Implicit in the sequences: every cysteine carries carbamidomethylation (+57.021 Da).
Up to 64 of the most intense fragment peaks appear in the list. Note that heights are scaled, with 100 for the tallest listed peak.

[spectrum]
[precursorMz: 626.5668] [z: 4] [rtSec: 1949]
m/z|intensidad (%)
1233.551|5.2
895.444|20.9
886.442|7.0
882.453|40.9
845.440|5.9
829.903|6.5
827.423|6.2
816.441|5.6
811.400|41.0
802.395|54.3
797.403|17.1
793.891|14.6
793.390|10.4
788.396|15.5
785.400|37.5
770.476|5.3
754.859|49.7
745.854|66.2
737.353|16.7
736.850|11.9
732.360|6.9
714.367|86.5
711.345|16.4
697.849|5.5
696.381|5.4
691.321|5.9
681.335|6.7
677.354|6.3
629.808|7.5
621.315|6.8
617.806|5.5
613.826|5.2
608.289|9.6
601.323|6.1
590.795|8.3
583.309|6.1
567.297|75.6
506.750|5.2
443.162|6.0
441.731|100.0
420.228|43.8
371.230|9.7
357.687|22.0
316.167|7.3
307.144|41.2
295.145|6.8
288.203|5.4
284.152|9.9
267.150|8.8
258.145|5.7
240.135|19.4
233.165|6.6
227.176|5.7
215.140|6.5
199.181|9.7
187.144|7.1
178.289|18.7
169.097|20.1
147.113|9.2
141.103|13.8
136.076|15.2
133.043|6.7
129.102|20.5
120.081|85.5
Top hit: EKLTELMFEHYSIPAFFLCK [confident, 99%]
PTMs: only the fixed ones; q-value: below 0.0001; Order not fixed by the main ion series: E1-K2, T4-E5, L6-M7, F8-H10
Peak assignments: 147.113 is y1, 307.144 is y2, 420.228 is y3, 567.297 is y4, 284.152 is y4++, 714.367 is y5, 357.687 is y5++, 785.400 is y6, 882.453 is y7, 441.731 is y7++, 829.903 is y13++, 258.145 is b2, 371.230 is b3, 601.323 is b5, 845.440 is b7, 629.808 is b10++, 711.345 is b11++, 754.859 is b12++, 811.400 is b13++, 895.444 is b15++, 129.102 is y1-H2O, 240.135 is b2-H2O, 583.309 is b5-H2O, 745.854 is b12-H2O++, 802.395 is b13-H2O++, 886.442 is b15-H2O++, 141.103 is int(PA-CO), 169.097 is int(PA), 187.144 is int(LT-CO), 215.140 is int(LT), 267.150 is int(FF-CO), 295.145 is int(FF), 316.167 is int(PAF), 120.081 is immonium F, 133.043 is immonium C(cam), 136.076 is immonium Y

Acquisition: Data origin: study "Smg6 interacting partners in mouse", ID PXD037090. The sample material stems from Mus musculus. Adult mouse testis lysate in nondenaturing buffer; IP with anti-SMG6, anti-SMG7 or rabbit IgG on Dynabeads Protein G; washed; nanoLC (C18, 30 min gradient) Orbitrap MS with HCD data-dependent acquisition. Conditions of this sample: material: chromatoid body from testis; genotype: Smg6 germ-cell conditional knockout (Ngn3-Cre); extract: DDX4 immunoprecipitation (chromatoid body isolation). Cleavage enzyme: trypsin. Setup: LTQ Orbitrap Elite, HCD.